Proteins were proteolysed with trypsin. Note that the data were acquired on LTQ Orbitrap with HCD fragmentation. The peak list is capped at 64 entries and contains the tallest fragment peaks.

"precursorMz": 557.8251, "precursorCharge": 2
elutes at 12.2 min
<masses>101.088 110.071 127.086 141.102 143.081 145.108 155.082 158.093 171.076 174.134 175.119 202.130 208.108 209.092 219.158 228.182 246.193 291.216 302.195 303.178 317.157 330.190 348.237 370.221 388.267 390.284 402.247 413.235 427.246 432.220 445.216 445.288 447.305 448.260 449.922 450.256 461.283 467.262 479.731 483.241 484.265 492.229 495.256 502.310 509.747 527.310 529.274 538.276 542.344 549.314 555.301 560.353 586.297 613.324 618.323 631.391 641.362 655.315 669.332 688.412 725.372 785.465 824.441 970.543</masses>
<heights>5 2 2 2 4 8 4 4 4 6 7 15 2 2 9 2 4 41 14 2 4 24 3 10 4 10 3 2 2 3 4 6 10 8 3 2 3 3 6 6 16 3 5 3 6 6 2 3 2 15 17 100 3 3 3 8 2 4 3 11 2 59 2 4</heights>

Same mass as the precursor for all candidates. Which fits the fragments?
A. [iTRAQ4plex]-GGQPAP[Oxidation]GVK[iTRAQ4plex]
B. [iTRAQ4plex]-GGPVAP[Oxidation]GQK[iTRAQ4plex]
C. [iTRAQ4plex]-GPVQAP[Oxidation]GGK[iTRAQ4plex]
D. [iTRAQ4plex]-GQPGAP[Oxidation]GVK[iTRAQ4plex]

Which one? D, [iTRAQ4plex]-GQPGAP[Oxidation]GVK[iTRAQ4plex]. The number of matched b and y ions is 10 for A, 3 for B, 4 for C and 14 for D.

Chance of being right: 90%
Fragment ions: {"291.216": "y1", "390.284": "y2", "447.305": "y3", "560.353": "y4", "631.391": "y5", "688.412": "y6", "785.465": "y7", "202.130": "b1", "330.190": "b2", "427.246": "b3", "484.265": "b4", "555.301": "b5", "725.372": "b7", "824.441": "b8", "542.344": "y4-H2O", "538.276": "b5-NH3", "174.134": "a1", "302.195": "a2", "527.310": "a5", "549.314": "prec-NH3++", "127.086": "PG-CO internal", "143.081": "P[Oxidation]G-CO internal", "155.082": "PG internal", "171.076": "P[Oxidation]G internal", "495.256": "PGAP[Oxidation]GV internal", "145.108": "tag ion"}